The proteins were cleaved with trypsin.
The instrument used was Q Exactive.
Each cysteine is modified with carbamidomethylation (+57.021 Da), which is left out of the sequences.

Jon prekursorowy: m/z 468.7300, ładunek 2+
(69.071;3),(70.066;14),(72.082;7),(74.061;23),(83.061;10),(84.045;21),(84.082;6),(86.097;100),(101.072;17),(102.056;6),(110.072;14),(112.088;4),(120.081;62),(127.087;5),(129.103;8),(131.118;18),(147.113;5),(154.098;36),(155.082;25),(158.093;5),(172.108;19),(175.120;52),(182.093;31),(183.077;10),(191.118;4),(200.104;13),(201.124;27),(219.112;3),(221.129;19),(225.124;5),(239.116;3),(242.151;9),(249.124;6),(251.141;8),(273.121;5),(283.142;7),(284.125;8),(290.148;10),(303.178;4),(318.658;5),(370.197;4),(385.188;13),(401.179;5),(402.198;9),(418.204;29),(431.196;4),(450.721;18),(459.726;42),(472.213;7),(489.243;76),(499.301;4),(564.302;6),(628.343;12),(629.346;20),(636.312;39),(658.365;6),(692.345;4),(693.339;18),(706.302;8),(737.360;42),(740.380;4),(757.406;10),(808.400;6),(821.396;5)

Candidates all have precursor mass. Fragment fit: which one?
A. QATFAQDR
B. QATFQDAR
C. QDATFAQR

Result: A, QATFAQDR. Match counts for b and y ions: 9 for A, 7 for B and 3 for C.

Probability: 0.99
Peak assignments:
175.12 y1
290.15 y2
418.20 y3
489.24 y4
636.31 y5
318.66 y5^2
737.36 y6
808.40 y7
200.10 b2
158.09 y1-17
273.12 y2-17
401.18 y3-17
472.21 y4-17
182.09 b2-18
183.08 b2-17
283.14 b3-18
284.13 b3-17
431.20 b4-17
101.07 a1
172.11 a2
459.73 prec-18^2
191.12 internal FA-28
219.11 internal FA
221.13 internal TF-28
249.12 internal TF
74.06 immonium T
84.05 immonium Q-17
112.09 immonium R-17
120.08 immonium F